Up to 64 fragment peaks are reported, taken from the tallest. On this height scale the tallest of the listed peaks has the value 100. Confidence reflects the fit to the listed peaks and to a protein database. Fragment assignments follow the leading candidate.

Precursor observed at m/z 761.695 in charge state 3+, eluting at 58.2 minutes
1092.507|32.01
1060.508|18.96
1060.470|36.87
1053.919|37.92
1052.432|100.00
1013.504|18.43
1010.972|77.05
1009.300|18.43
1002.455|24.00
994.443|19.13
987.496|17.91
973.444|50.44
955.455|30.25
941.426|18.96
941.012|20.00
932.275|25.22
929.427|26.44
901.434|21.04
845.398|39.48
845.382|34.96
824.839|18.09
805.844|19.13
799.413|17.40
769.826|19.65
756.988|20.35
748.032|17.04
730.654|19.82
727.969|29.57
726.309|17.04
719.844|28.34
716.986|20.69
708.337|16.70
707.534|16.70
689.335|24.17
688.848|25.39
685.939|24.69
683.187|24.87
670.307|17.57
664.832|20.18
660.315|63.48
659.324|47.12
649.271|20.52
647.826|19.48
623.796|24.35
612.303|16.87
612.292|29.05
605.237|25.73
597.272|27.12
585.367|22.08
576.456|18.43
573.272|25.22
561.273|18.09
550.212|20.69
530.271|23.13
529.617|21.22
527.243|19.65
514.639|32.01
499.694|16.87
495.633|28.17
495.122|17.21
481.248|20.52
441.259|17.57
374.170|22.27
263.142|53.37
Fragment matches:
374.170	y4
530.271	y5
659.324	y6
845.382	y7
973.444	y8
1060.470	y9
929.427	y16^2
1010.972	y17^2
1092.507	y18^2
263.142	b2
573.272	b4
612.292	b10^2
719.844	b12^2
955.455	b15^2
1002.455	y17-NH3^2
Hits:
* VYYFNHITNASQWERPSGN, probability 0.99
Chemical formula: C103H143N29O31
Bond coverage: 10 of 18
Protein's organism: Homo sapiens
Precursor neutral mass: 2282.063 Da

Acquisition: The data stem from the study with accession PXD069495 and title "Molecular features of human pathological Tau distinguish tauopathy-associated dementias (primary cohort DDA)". Species sampled: Homo sapiens. Experimental condition: material: cerebral cortex; clinical group: chronic traumatic encephalopathy; extract: sarkosyl-insoluble fraction. The proteins had been digested by trypsin. For these measurements the instrument was timsTOF Pro.